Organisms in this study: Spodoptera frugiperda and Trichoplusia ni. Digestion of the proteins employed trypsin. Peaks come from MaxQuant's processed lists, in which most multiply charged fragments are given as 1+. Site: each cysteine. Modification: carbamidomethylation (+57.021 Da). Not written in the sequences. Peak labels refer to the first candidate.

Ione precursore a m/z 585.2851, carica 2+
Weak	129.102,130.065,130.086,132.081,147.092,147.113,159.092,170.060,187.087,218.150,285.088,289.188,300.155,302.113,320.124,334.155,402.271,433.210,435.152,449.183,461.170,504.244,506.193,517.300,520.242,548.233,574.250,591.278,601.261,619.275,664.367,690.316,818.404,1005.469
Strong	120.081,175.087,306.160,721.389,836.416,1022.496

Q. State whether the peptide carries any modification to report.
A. No, there is none to report.

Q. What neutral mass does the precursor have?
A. By the relation M = (m/z − 1.00728) × 2, M is 1168.556 Da.

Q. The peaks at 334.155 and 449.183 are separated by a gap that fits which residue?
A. The spacing comes out at 115.028. That corresponds to aspartate (D), residue mass 115.027.

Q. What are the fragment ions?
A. 836.416 -> y8; 306.160 -> a2; 120.081 -> imm. F; 721.389 -> y7; 1022.496 -> y9; 334.155 -> b2; 159.092 -> imm. W; 289.188 -> y3; 402.271 -> y4; 435.152 -> int(DGFD); 1005.469 -> y9-NH3; 218.150 -> y2; 517.300 -> y5; 320.124 -> int(DGF); 818.404 -> y8-H2O; 664.367 -> y6; 302.113 -> int(WD); 147.113 -> y1; 449.183 -> b3; 129.102 -> y1-H2O; 300.155 -> int(DLA); 433.210 -> int(GFDL); 130.086 -> y1-NH3

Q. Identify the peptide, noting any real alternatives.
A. FWDGFDLAAK
Certainty: high, 99%
Competing matches: none close

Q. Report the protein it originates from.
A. [histone H3]-dimethyl-L-lysine(9) demethylase (LOC118276070, A0A9R0F6Z2, Spodoptera frugiperda), residues 1701 to 1710; it is shared, with other genes numbering 3.

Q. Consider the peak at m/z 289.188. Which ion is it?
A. At m/z 289.188: y3, corresponding to the last 3 residues (AAK), charge 1+.

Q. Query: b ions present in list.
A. b2 and b3.